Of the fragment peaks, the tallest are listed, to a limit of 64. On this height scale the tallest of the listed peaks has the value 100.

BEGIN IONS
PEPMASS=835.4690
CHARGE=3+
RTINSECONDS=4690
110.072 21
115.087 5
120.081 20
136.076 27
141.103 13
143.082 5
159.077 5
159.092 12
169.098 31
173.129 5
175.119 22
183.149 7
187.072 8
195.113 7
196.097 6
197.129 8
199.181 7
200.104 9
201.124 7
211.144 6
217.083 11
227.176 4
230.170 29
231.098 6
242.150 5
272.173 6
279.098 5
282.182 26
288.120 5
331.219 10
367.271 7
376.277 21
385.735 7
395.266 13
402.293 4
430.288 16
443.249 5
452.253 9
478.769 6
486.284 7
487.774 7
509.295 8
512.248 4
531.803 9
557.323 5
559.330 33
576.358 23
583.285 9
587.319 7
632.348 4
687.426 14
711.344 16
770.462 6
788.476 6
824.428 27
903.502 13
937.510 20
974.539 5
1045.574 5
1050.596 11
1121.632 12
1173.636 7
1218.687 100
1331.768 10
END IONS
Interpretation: TVEK[TMT6plex]TDAAQLPALIIQASSYR
Chance of being right: 0.99
Calculated monoisotopic mass: 2503.3849 Da
Precursor mass error: +0.1 ppm
Matched intensity: 70%
Neutral mass: 2503.385 Da
Order taken from the database: T1-V2, E3-K4, S18-Y20
Fragment annotation:
1218.687 → y11+
169.098 → int. PA
230.170 → cleaved tag
136.076 → Imm-Y
824.428 → y7+
282.182 → int. LPA
175.119 → y1+
937.510 → y8+
711.344 → y6+
687.426 → b4+
903.502 → b6+
395.266 → int. LPAL
141.103 → int. PA-CO
1121.632 → y10+
1050.596 → y9+
217.083 → int. TD
1331.768 → y12+
452.253 → b6++
200.104 → int. AQ
583.285 → y5+
187.072 → int. DA
1173.636 → b9+
183.149 → int. LP-CO
487.774 → b7++
587.319 → b9++
385.735 → b5-H2O++
201.124 → b2+
199.181 → int. LI-CO
211.144 → int. LP
788.476 → b5+
770.462 → b5-H2O+
478.769 → b7-H2O++
974.539 → b7+
143.082 → int. AA
242.150 → int. QL
173.129 → a2+
288.120 → int. TDA
159.077 → int. AS
115.087 → int. AA-CO
443.249 → b6-H2O++
1045.574 → b8+
512.248 → y4+
227.176 → int. LI

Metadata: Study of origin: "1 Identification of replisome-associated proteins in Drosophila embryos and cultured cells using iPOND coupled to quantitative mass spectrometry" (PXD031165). Taxonomy: Drosophila melanogaster. The sample: extract: iPOND streptavidin pull-down of EdU-labelled nascent chromatin; multiplexed conditions: EdU pulse and thymidine chase replicates. The sample was digested using trypsin. For these spectra the fragmentation method was HCD.